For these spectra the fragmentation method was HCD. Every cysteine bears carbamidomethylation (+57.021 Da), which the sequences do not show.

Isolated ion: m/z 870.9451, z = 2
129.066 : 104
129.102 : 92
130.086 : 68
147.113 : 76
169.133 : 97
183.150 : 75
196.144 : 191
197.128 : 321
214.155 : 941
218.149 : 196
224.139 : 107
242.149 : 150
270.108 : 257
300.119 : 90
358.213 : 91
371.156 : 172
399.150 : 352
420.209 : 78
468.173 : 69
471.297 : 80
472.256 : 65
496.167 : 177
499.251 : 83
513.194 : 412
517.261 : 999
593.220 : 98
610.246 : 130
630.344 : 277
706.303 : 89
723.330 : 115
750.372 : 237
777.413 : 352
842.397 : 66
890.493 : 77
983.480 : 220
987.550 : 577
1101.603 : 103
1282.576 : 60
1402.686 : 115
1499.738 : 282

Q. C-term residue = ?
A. K (lysine).

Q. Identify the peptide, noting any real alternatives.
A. QIPGDENPIFLPSDAK (confidence 0.99)

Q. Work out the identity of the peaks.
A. 129.10 -> y1-18, 130.09 -> y1-17, 147.11 -> y1, 214.16 -> a2, 218.15 -> y2, 224.14 -> b2-18, 242.15 -> b2, 270.11 -> PGD internal, 300.12 -> PSD internal, 358.21 -> PIF internal, 371.16 -> PSDA internal, 399.15 -> PGDE internal, 420.21 -> y4, 471.30 -> PIFL internal, 472.26 -> NPIF internal, 499.25 -> y5-18, 513.19 -> PGDEN internal, 517.26 -> y5, 610.25 -> PGDENP internal, 630.34 -> y6, 750.37 -> y14^2, 777.41 -> y7, 890.49 -> y8, 987.55 -> y9, 1101.60 -> y10, 1402.69 -> y13, 1499.74 -> y14

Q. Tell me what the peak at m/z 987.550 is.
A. m/z 987.550 is assigned as y9, that is, the last 9 residues (PIFLPSDAK), charge 1+.

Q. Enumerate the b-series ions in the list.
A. b2.

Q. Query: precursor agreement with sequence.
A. Error in ppm: +1.5 (calculated m/z 870.9438).

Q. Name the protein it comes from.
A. Polyunsaturated fatty acid 5-lipoxygenase (ALOX5, P09917), residues 330 to 345.